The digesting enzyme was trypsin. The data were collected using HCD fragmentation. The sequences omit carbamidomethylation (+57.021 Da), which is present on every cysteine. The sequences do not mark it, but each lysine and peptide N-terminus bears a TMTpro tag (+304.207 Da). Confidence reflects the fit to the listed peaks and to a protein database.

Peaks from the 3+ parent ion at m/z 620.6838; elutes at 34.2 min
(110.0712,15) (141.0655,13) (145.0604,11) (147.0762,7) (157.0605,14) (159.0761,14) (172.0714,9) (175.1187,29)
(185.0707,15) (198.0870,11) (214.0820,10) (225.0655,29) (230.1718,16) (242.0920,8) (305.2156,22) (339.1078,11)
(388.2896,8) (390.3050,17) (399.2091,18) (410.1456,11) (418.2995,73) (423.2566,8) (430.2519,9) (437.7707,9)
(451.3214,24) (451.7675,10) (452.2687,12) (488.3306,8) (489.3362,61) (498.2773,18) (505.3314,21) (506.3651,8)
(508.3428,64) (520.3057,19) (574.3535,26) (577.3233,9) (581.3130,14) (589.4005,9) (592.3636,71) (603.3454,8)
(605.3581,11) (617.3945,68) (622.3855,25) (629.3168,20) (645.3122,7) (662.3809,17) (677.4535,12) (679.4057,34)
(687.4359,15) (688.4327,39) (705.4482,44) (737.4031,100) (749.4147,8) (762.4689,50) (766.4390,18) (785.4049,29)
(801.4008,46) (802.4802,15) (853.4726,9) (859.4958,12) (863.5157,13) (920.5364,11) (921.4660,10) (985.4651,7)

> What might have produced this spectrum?
#1 LSSLGTGSSSGNGK | 0.99

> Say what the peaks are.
{"y1+ +K": 451.3214, "y2+ +G": 508.3428, "y3+ +N": 622.3855, "y4+ +G": 679.4057, "y5+ +S": 766.4390, "y6+ +S": 853.4726, "b1+ +L": 418.2995, "b2+ +S": 505.3314, "b3+ +S": 592.3636, "b4+ +L": 705.4482, "b5+ +G": 762.4689, "b6+ +T": 863.5157, "b7+ +G": 920.5364, "y3-NH3+": 605.3581, "y4-NH3+": 662.3809, "y5-NH3+": 749.4147, "b3-H2O+": 574.3535, "b4-H2O+": 687.4359, "a1+": 390.3050, "a4+": 677.4535, "intact tag": 305.2156}

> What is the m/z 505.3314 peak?
m/z 505.3314 represents b2+, namely the first 2 residues (LS), charge 1+.

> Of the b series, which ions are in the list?
b1, b2, b3, b4, b5, b6 and b7.

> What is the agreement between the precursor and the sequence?
The computed m/z is 620.6821; the error is therefore +2.7 ppm.

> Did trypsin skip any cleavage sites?
Count: 0.